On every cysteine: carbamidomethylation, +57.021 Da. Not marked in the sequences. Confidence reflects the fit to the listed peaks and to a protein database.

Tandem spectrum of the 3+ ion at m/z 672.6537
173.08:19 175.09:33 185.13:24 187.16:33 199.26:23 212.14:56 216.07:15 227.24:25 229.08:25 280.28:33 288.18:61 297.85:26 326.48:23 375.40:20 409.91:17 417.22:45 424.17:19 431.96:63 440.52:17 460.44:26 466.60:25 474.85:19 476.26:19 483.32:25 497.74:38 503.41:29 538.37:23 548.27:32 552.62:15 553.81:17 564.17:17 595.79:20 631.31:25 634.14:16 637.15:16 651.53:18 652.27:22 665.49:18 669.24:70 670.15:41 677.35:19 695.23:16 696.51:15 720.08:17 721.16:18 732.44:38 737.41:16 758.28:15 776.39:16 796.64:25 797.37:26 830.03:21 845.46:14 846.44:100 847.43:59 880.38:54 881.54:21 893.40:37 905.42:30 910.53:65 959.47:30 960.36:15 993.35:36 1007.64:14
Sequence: GAGHTNMPNLLNTM[+15.9949]MELR (confidence 65%); or GAGHTNMPNLLNTMM[+15.9949]ELR (confidence 35%)
Localization is not certain.
Protein: Chromodomain-helicase-DNA-binding protein 8 (CHD8, Q9HCK8) | Protein positions: 1075-1092 | Organism: Homo sapiens
Peak identities under the best match: y1 (175.09), y2 (288.18), y3 (417.22), b5 (424.17), y4 (548.27), b11^2+ (553.81), b7-17 or b13-18^2+ (652.27), b7 (669.24), y5 (695.23), y13^2+ (797.37), b9 (880.38), b9 isotope (881.54), y7-17 (893.40), y7 (910.53), b10 (993.35)

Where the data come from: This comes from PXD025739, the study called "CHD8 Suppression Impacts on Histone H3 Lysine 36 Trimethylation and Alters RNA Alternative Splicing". The sample originates from Homo sapiens. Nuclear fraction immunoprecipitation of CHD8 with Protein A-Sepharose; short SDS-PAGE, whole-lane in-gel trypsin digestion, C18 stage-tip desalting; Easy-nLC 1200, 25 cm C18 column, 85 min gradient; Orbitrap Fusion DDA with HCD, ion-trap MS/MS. The sample: strain: iPSC-derived neural progenitor line GM8330-8; material: nuclear fraction; treatment: CHD8 immunoprecipitation (antibody NB100-60418, C-terminal); extract: co-immunoprecipitate, in-gel trypsin digest. The peptides result from digestion with trypsin. The measurements used Orbitrap Fusion as the mass spectrometer and HCD for fragmentation. Expect fragment mass errors of up to 0.5 m/z.